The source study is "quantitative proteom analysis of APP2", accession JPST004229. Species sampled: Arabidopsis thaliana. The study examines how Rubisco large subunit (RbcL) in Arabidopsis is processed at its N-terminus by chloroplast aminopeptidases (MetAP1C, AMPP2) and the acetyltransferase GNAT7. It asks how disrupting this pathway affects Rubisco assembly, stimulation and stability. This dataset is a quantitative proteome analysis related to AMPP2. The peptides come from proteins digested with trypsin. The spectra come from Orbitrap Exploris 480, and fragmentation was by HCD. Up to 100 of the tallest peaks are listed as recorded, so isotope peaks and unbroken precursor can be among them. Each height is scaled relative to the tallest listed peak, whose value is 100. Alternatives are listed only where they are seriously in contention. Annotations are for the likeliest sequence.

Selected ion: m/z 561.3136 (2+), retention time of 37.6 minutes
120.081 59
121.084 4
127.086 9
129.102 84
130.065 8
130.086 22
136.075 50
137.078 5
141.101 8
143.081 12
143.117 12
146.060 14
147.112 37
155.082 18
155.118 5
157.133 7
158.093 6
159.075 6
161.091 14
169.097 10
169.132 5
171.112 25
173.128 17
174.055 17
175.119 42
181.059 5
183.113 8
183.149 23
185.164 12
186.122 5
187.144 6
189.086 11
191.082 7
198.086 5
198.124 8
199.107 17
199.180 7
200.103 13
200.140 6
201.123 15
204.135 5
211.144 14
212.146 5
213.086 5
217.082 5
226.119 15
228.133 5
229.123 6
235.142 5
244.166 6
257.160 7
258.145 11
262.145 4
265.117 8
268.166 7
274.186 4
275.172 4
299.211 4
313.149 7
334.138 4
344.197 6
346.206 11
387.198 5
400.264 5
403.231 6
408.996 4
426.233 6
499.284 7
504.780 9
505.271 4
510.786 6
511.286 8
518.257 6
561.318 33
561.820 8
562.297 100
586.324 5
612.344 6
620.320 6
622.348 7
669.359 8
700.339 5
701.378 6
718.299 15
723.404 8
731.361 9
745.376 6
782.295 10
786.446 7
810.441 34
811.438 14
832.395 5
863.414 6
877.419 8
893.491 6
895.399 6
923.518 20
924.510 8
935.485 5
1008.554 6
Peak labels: y1-H2O = 129.10, y1-NH3 = 130.09, imm. Y = 136.08, imm. Y iso1 = 137.08, y1 = 147.11, a2 = 171.11, b2 = 199.11, y2-H2O = 257.16, y2-NH3 = 258.15, y2 = 275.17, y3 = 346.21, y9^2+ = 510.79, y5 = 622.35, y6 = 723.40, y7 = 810.44, y7 iso1 = 811.44, y8 = 923.52
Sequence: TPLSTYLAQK
ID confidence: likely
Next best: TPLSTYIAQK (unlikely)
The sequence fits with Ile and with Leu.